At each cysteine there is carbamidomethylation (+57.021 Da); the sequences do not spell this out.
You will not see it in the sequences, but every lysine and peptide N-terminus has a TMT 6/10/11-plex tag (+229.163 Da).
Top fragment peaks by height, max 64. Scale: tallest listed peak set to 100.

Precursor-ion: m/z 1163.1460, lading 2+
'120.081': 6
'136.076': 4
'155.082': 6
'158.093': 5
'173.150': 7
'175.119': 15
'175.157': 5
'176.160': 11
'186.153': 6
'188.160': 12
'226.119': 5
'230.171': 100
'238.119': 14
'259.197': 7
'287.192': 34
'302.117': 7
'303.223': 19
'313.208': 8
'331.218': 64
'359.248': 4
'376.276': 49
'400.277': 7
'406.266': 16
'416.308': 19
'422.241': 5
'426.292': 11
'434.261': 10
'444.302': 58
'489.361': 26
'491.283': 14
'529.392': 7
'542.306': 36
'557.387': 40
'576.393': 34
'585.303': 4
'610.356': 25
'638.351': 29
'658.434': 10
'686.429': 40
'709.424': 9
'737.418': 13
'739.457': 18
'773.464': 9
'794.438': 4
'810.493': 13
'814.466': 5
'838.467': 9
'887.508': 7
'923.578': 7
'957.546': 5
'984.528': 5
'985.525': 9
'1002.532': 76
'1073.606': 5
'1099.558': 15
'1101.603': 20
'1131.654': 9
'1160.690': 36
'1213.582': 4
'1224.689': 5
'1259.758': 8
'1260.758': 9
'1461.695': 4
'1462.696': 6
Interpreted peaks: 136.076: Y immonium, 155.082: PG internal, 230.171: whole tag, 302.117: PGM(ox) internal, 303.223: a1, 331.218: b1, 359.248: y1-17, 376.276: y1, 416.308: a2, 426.292: b2-18, 444.302: b2, 489.361: y2, 529.392: a3, 557.387: b3, 576.393: y3, 658.434: a4, 686.429: b4, 739.457: y4, 773.464: b5, 810.493: y5, 887.508: b6, 923.578: y6, 984.528: b7-18, 1002.532: b7, 1073.606: a8, 1101.603: b8, 1160.690: y9-64, 1224.689: y9, 1259.758: y10-64, 1260.758: y10-64 isotope
Peptide call: TILESNDVPGM(ox)LAYSLK
Confidence: high
Modifications: oxidation on M11
Formula: C98[13C]8H175N21[15N]2O32S
Mass error: +3.1 ppm
Explained intensity: 66%
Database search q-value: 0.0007
Taxon: Mus musculus
Observed mass: 2324.277 Da
Residues the ladder does not order: P9-M11

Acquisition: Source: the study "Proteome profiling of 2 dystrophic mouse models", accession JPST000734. The sample derives from Mus musculus. Conditions of this sample: strain: C57BL/6 background; material: tibialis anterior muscle; health: mixed: healthy and Duchenne muscular dystrophy models; multiplexed genotypes: wild type, mdx, mdx52 (3 mice each); fraction: IEF fraction 41. The protease used was trypsin. MS2 spectra: HCD, acquired on Q Exactive.